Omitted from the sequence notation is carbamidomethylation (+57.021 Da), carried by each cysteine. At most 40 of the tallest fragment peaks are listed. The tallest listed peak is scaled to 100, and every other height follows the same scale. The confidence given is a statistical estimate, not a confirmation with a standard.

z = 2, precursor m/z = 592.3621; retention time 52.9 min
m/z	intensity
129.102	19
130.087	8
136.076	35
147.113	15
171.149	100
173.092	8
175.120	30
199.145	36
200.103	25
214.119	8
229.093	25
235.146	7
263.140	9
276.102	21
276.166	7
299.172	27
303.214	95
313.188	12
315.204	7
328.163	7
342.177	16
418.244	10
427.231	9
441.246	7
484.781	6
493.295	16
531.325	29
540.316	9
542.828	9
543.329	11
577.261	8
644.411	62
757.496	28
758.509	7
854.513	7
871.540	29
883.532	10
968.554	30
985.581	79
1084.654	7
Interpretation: VVNNLIIDKR
Certainty: 99%
Modifications: none; Calculated mass: 1182.7085 Da; Precursor error: +1.0 ppm; Precursor neutral mass: 1182.710 Da; Cleavage: one end was not made by the enzyme; Order not shown by the fragments: none
Peaks accounted for:
171.149 → a2
175.120 → y1
199.145 → b2
214.119 → internal VN
229.093 → internal NN
303.214 → y2
313.188 → b3
328.163 → internal VNN
342.177 → internal NNL
418.244 → y3
427.231 → b4
441.246 → internal VNNL
484.781 → y8-NH3++
493.295 → y8++
531.325 → y4
540.316 → b5
542.828 → y9++
543.329 → y9++ 13C
644.411 → y5
757.496 → y6
854.513 → y7-NH3
871.540 → y7
968.554 → y8-NH3
985.581 → y8
1084.654 → y9

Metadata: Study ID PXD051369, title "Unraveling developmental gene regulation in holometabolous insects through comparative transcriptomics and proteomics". Organism(s): Bombyx mori. Experimental condition: material: whole animal; time: egg, freshly laid (white); stage: egg. Proteolysis: trypsin. Fragmentation was carried out by HCD, with Orbitrap Exploris 480 as the instrument.